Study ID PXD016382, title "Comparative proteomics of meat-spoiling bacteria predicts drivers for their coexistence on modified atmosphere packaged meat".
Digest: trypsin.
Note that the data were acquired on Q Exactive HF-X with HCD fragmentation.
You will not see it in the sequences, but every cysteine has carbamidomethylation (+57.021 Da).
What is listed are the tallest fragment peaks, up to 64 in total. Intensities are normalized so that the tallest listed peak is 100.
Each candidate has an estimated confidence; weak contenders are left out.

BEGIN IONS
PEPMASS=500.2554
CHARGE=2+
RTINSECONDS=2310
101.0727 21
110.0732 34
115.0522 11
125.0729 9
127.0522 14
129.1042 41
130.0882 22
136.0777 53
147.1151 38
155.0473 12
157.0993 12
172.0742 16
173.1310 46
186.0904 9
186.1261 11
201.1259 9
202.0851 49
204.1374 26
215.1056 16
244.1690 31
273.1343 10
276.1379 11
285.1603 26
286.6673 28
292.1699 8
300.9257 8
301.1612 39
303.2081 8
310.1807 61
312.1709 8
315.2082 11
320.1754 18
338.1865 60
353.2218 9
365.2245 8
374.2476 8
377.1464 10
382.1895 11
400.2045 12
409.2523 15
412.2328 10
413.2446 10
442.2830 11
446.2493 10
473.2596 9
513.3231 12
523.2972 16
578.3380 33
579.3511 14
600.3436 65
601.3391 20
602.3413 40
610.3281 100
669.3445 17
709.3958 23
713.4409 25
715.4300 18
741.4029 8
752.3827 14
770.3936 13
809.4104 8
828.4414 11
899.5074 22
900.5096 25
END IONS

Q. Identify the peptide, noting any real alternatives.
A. GNSYGFAVGK, 99%

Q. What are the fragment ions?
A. 129.1042 y1-18, 130.0882 y1-17, 136.0777 imm(Y), 147.1151 y1, 155.0473 b2-17, 172.0742 b2, 186.1261 y2-18, 204.1374 y2, 303.2081 y3, 374.2476 y4, 578.3380 y6, 741.4029 y7, 828.4414 y8

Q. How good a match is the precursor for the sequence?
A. Computed m/z 500.2483, giving +14.1 ppm error.

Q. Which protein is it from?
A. Glutamine ABC transporter substrate-binding protein GlnH (BTBSAS_90038, A0A1D2L6T5, Brochothrix thermosphacta), residues 448 to 457.

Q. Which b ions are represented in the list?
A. b2.